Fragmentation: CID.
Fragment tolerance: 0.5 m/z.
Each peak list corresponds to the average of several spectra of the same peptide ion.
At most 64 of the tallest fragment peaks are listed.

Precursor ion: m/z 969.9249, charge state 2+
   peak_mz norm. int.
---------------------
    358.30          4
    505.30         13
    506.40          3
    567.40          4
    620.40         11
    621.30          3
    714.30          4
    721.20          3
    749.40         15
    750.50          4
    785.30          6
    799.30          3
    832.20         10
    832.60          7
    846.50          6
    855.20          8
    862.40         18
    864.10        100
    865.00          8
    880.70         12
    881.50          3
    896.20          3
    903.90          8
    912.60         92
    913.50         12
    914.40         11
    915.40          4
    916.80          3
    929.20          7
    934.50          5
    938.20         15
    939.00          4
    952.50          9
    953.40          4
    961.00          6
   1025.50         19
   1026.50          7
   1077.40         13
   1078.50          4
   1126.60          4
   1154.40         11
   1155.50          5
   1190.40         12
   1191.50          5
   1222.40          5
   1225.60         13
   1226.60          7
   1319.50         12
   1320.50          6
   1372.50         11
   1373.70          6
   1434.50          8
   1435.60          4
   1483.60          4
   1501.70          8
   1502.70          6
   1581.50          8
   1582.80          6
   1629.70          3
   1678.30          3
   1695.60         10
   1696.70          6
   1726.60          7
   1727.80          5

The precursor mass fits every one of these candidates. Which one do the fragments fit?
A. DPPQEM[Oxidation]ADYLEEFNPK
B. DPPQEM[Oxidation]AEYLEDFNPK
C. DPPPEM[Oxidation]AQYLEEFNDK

Option B, DPPQEM[Oxidation]AEYLEDFNPK.

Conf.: 99%
Peak assignments: 358.30 -> y3, 505.30 -> y4, 620.40 -> y5, 749.40 -> y6, 862.40 -> y7, 1025.50 -> y8, 1154.40 -> y9, 1225.60 -> y10, 1372.50 -> y11, 1501.70 -> y12, 1629.70 -> y13, 1726.60 -> y14, 864.10 -> y14(2+), 912.60 -> y15(2+), 567.40 -> b5, 714.30 -> b6, 785.30 -> b7, 1077.40 -> b9, 1190.40 -> b10, 1319.50 -> b11, 1434.50 -> b12, 1581.50 -> b13, 1695.60 -> b14, 1483.60 -> y12-H2O, 896.20 -> b8-H2O, 961.00 -> parent-H2O(2+), 506.40 -> y4 M+1, 621.30 -> y5 M+1, 750.50 -> y6 M+1, 1026.50 -> y8 M+1, 1078.50 -> b9 M+1, 1155.50 -> y9 M+1, 1191.50 -> b10 M+1, 1226.60 -> y10 M+1, 1320.50 -> b11 M+1, 1373.70 -> y11 M+1, 1435.60 -> b12 M+1, 1502.70 -> y12 M+1, 1696.70 -> b14 M+1